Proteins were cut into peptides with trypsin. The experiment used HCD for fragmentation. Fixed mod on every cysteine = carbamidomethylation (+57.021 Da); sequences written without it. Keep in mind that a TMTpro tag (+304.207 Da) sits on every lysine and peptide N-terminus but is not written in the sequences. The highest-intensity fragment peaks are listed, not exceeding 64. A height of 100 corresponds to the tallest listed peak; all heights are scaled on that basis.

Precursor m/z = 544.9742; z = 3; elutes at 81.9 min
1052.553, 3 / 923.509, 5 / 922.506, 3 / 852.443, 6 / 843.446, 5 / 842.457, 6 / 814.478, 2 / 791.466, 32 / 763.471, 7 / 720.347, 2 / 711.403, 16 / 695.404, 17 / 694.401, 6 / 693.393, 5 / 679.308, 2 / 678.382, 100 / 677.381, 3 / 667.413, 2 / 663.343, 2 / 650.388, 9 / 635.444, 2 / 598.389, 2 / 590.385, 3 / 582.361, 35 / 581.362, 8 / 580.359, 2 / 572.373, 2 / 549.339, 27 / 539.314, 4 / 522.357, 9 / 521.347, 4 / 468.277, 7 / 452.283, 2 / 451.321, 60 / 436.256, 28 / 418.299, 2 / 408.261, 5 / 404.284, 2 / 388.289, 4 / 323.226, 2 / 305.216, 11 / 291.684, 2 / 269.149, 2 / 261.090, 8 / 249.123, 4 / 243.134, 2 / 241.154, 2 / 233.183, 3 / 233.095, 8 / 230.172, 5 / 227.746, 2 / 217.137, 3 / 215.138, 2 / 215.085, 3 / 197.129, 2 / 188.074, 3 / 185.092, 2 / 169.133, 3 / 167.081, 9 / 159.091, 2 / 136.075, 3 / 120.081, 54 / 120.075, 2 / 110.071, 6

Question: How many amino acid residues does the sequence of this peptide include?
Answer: 8 residues in total.

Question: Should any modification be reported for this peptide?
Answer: No, there is none to report.

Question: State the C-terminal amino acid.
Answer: K, that is, lysine.

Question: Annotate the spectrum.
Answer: 451.321 (y1), 582.361 (y2), 291.684 (y2++), 711.403 (y3), 436.256 (b1), 549.339 (b2), 678.382 (b3), 791.466 (b4), 922.506 (b5), 693.393 (y3-H2O), 408.261 (a1), 521.347 (a2), 650.388 (a3), 763.471 (a4), 215.138 (int IE-CO), 233.095 (int ME-CO), 243.134 (int IE), 261.090 (int ME), 305.216 (cleaved tag)

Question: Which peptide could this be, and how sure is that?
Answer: MIEIMEMK
Est. probability: 0.99

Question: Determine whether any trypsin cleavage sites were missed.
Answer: None were missed.

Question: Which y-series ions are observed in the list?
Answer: y1, y2 and y3.